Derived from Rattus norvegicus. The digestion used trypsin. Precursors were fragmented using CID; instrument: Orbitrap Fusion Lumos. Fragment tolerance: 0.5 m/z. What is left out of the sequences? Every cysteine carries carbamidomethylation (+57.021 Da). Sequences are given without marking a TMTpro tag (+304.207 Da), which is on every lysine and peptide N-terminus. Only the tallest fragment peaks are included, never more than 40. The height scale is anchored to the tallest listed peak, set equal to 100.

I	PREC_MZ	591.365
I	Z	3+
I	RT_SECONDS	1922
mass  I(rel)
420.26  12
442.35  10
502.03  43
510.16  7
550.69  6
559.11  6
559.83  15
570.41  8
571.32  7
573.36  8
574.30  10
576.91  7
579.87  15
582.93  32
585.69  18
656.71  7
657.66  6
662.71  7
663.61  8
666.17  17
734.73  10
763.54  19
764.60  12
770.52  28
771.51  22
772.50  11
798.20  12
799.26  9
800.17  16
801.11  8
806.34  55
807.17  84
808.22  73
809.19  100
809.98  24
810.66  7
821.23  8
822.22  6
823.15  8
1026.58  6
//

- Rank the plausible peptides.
  HQKPVLTGQR [99%]

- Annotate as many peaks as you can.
  442.35 -> b1 | 502.03 -> b3^2 | 550.69 -> b4^2 | 570.41 -> b2 | 574.30 -> y5 | 585.69 -> p-H2O^3 | 656.71 -> b6^2 | 666.17 -> y9^2 | 770.52 -> y7

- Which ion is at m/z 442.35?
  What appears at m/z 442.35 is b1, namely the first residue (H), charge 1+.

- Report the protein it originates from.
  eIF5-mimic protein 1 (Bzw2, Q9WTT7), residues 4 to 13.